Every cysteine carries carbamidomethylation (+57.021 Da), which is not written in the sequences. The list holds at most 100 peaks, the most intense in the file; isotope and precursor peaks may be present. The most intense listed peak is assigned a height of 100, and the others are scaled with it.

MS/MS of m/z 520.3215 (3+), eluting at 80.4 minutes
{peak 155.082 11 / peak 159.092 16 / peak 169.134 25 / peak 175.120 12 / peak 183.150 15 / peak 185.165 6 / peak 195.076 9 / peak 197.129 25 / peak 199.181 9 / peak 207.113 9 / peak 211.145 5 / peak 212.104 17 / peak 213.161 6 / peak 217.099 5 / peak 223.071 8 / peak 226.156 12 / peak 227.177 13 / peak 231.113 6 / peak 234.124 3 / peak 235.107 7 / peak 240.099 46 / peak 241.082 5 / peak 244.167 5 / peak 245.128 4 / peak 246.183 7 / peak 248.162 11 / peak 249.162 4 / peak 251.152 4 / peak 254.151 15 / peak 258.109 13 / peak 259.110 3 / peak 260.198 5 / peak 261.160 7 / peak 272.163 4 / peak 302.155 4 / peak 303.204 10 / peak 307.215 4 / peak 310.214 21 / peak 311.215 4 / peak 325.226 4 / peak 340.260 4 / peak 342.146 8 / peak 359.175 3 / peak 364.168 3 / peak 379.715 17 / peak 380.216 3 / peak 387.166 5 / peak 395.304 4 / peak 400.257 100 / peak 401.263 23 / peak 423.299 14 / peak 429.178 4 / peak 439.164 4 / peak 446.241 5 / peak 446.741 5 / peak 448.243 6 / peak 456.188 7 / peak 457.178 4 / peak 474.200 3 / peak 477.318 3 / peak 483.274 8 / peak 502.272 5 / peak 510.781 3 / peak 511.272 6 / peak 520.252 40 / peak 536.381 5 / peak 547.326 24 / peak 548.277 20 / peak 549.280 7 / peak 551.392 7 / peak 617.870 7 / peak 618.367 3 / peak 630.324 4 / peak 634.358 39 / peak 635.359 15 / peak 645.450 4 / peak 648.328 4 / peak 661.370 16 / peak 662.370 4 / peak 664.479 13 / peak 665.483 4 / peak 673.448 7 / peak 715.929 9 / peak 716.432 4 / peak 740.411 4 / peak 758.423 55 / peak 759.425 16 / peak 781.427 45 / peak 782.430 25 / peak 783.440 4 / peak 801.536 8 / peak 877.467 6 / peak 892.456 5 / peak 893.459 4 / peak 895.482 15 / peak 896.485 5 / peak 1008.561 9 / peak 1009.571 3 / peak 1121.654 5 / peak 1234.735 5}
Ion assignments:
- 159.092: immonium W
- 211.145: b4-NH3(2+)
- 226.156: b2
- 248.162: y2
- 307.215: b3-H2O
- 310.214: internal-PVL
- 311.215: internal-PVL isotope
- 325.226: b3
- 340.260: internal-LLL
- 379.715: y7(2+)
- 380.216: y7(2+) isotope
- 423.299: internal-PVLL
- 448.243: y8(2+)
- 477.318: internal-LLLH
- 536.381: internal-PVLLL
- 548.277: y5
- 549.280: y5 isotope
- 551.392: b5
- 617.870: y11(2+)
- 618.367: y11(2+) isotope
- 661.370: y6
- 662.370: y6 isotope
- 664.479: b6
- 665.483: b6 isotope
- 715.929: y13(2+)
- 716.432: y13(2+) isotope
- 740.411: y7-H2O
- 758.423: y7
- 759.425: y7 isotope
- 801.536: b7
- 877.467: y8-H2O
- 895.482: y8
- 896.485: y8 isotope
- 1008.561: y9
- 1009.571: y9 isotope
- 1121.654: y10
- 1234.735: y11
Ranking:
1. KPVLLLHPLGGWTK: 99%
Mods: none
Chemical formula: C76H123N19O16
Share of listed intensity explained: 32%
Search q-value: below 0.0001
Measured neutral mass: 1557.943 Da
Apparently also in the isolation window: EQFSFPGVK (2+, m/z 519.77): y2 246.183, b2 258.109, y3 303.204, y4 400.257, y5 547.326, y6 634.358, y7 781.427

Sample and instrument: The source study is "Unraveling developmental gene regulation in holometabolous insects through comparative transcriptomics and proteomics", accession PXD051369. Sample from Bombyx mori. Sample conditions: material: whole animal; time: pupa, day 3 post-pupation; stage: pupa. Proteins were proteolysed with trypsin. The peptide ions were fragmented by HCD; the mass spectrometer was Orbitrap Exploris 480.